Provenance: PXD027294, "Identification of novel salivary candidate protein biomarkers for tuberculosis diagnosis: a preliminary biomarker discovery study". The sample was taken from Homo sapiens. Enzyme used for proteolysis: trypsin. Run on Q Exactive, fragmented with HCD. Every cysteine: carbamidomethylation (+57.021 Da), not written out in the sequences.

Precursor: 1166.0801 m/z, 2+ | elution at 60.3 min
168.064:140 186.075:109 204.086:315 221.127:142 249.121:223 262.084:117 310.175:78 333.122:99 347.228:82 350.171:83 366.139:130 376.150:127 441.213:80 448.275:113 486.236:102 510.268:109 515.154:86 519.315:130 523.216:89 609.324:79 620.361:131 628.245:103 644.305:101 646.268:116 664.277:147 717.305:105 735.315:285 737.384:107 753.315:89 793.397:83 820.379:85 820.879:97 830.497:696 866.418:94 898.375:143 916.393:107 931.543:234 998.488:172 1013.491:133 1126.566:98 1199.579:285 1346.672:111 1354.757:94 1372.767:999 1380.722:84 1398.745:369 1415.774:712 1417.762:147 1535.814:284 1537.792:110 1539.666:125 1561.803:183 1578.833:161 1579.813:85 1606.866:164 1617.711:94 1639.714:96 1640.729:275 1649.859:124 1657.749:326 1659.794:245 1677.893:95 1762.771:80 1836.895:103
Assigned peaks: 347.228 [y3 +LSK], 448.275 [y4 +T], 519.315 [y5 +A], 620.361 [y6 +T], 830.497 [y8 +PL], 931.543 [y9 +T], 1415.774 [y13], 1578.833 [y14 +Y], 1649.859 [y15 +A], 249.121 [b2 +TF], 350.171 [b3 +T], 753.315 [b7], 916.393 [b8 +Y], 1398.745 [y13-NH3], 1561.803 [y14-NH3], 664.277 [b6-H2O], 735.315 [b7-H2O], 898.375 [b8-H2O], 221.127 [a2], 333.122 [internal-CTA]
Assignment: TFTCTAAYPESK(carb)TPLTATLSK, 90%
Modifications: carbamylation on K12 | Elemental formula: C102H163N25O35S | Calculated mass: 2330.1464 Da | Error: -0.3 ppm | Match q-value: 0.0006 | Source protein: Immunoglobulin heavy constant alpha 1 (IGHA1, P01876) | Position in protein: 201-221 | Residues whose order the peaks leave open: T1-F2, C4-A6, P9-K12, P14-L15, L19-K21